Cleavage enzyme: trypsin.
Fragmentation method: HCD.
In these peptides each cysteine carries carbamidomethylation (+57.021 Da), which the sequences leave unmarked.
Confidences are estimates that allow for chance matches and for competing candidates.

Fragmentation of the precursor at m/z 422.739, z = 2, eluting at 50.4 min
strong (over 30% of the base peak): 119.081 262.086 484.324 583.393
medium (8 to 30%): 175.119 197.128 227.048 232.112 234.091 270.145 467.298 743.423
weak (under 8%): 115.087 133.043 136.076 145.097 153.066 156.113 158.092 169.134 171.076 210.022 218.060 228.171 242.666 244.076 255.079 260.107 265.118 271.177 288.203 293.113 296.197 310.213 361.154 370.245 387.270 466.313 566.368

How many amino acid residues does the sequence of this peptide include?
7 amino acid residues.

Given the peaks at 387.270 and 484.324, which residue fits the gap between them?
Between the peaks lies a gap of 97.054, matching proline (P), for which the residue mass is 97.053.

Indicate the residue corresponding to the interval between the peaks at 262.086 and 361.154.
The distance between the peaks is 99.068, which fits the residue mass of valine (V), 99.068.

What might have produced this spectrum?
TCVPVLR (confidence 99%)

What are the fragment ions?
| m/z | ion |
|---|---|
| 175.119 | y1+ |
| 288.203 | y2+ |
| 387.270 | y3+ |
| 484.324 | y4+ |
| 242.666 | y4++ |
| 583.393 | y5+ |
| 743.423 | y6+ |
| 262.086 | b2+ |
| 361.154 | b3+ |
| 158.092 | y1-NH3+ |
| 271.177 | y2-NH3+ |
| 370.245 | y3-NH3+ |
| 466.313 | y4-H2O+ |
| 467.298 | y4-NH3+ |
| 566.368 | y5-NH3+ |
| 244.076 | b2-H2O+ |
| 234.091 | a2+ |
| 169.134 | VP-CO internal |
| 197.128 | VP internal |
| 232.112 | CV-CO internal |
| 260.107 | CV internal |
| 296.197 | VPV internal |
| 310.213 | PVL internal |
| 133.043 | immonium C(cam) |

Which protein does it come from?
Uromodulin (UMOD, P07911), residues 216 to 222.

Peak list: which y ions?
y1, y2, y3, y4, y5 and y6.

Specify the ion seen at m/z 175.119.
Peak at m/z 175.119, assigned y1+: the last residue (R), charge 1+.

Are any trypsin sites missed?
The peptide contains none.